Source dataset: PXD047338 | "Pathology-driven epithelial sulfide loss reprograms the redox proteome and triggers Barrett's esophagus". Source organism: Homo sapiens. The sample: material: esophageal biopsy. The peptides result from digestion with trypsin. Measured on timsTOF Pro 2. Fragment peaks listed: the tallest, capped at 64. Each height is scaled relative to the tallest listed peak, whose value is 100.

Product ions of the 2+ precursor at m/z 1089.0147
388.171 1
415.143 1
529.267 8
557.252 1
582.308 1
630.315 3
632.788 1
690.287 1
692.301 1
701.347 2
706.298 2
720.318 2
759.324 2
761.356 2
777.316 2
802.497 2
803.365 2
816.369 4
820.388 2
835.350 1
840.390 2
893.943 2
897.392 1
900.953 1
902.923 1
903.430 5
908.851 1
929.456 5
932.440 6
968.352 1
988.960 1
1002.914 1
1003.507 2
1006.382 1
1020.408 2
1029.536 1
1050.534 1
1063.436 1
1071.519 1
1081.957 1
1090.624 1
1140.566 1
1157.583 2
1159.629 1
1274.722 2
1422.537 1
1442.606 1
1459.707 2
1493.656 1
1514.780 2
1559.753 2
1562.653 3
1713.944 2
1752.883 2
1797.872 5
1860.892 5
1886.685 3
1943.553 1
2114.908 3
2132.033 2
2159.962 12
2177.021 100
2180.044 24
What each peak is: 529.267 (y4); 630.315 (y5); 701.347 (y6); 816.369 (y7); 929.456 (y8); 1860.892 (y17); 557.252 (b6); 720.318 (b7); 759.324 (b8-H2O)
Best hit: SDLGPSYGGWQVLDATPQER as its M+1 isotope [tentative, 60%]; SDLGPSYGGWQ[+0.9840]VLDATPQER [doubtful, 25%]
The extra dalton could be deamidation or an isotope peak.
From protein: Protein-glutamine gamma-glutamyltransferase E (TGM3, Q08188) | Precursor neutral mass: 2176.015 Da (M+1 peak)